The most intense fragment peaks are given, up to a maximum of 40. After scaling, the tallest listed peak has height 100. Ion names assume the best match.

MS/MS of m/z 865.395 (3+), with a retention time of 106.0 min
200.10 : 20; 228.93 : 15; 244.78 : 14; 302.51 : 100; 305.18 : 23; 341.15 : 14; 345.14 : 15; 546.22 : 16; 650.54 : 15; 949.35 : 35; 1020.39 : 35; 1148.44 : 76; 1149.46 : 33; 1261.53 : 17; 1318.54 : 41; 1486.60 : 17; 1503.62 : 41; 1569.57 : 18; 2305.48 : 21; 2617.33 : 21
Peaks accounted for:
y3 305.18
y8 949.35
y9 1020.39
y10²⁺ 546.22
y11 1148.44
y12 1261.53
y13 1318.54
y15 1503.62
b2 200.10
y15-NH3 1486.60
Best candidate: QAFTDVATGSLGQGLGAAC[Cysteinyl]GMAYTGK
Est. probability: 0.35
Neutral mass: 2593.163 Da

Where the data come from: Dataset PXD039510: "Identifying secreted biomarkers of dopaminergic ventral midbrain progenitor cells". The specimen is from Homo sapiens. Experimental condition: method: label-free LC-MS/MS, Q Exactive HF-X. The peptides come from proteins digested with trypsin. Which fragmentation method? HCD.